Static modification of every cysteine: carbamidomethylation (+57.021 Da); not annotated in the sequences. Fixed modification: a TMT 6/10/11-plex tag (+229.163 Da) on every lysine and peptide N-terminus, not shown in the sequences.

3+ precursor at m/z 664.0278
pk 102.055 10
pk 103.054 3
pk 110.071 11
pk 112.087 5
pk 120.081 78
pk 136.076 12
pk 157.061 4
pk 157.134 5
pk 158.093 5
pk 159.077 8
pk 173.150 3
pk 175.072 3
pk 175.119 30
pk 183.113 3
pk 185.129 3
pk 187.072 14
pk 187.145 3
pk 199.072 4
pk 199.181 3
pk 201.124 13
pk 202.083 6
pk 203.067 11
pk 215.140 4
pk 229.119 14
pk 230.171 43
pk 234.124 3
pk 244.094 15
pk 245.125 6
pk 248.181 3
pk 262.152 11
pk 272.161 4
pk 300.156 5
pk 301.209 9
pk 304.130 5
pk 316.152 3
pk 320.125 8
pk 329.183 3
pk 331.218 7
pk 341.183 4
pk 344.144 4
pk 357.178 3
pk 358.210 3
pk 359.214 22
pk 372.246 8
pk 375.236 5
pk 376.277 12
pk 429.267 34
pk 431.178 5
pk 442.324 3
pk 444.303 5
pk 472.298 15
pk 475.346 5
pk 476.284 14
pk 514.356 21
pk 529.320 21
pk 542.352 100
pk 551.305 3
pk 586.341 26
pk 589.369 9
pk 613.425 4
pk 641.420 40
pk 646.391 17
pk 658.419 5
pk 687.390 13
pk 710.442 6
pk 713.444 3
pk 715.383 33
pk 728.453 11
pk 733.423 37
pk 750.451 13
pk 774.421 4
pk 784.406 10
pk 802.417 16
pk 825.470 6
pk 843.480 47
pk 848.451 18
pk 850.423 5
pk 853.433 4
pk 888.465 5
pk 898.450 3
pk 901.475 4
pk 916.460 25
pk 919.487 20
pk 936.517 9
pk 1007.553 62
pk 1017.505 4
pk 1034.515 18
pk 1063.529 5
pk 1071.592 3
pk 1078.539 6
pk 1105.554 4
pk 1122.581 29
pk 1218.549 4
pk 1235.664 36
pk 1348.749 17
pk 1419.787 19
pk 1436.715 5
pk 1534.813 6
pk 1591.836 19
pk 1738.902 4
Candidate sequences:
1) AAGLVSDLDADSGLTLSR | 0.99
Formula: C81[13C]4H145N22[15N]O31 | Precursor error: +1.7 ppm | Share of listed intensity explained: 43% | Source protein: Threonine--tRNA ligase, mitochondrial (TARS2, Q9BW92) | Protein positions: 638-655 | Observed mass: 1989.062 Da | Residues the ladder does not order: none
Ion assignments: b4 (542.352); b7 (843.480); cleaved tag (230.171); b5 (641.420); y7 (733.423); b3 (429.267); y1 (175.119); a4 (514.356); y9 (919.487); y10 (1034.515); y8 (848.451); y6 (646.391); y4 (476.284); y2 (262.152); b6 (728.453); y5 (589.369); b1 (301.209); b2 (372.246); y2-17 (245.125); b7-18 (825.470); b6-18 (710.442); y1-17 (158.093); y3 (375.236); int SDLD (431.178); int LDA (300.156); immonium R-17 (112.087); a5 (613.425); y9-18 (901.475); int GLT (272.161); int DLD (344.144); b9 (1071.592); int SDL (316.152); y3-17 (358.210)

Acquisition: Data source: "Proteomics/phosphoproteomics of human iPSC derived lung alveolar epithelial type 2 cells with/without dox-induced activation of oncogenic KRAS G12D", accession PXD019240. Species of origin: Homo sapiens. Protein digestion was performed with trypsin. The spectra were recorded on Q Exactive HF-X. Fragment m/z values are singly charged equivalents where a charge could be assigned, and as recorded otherwise.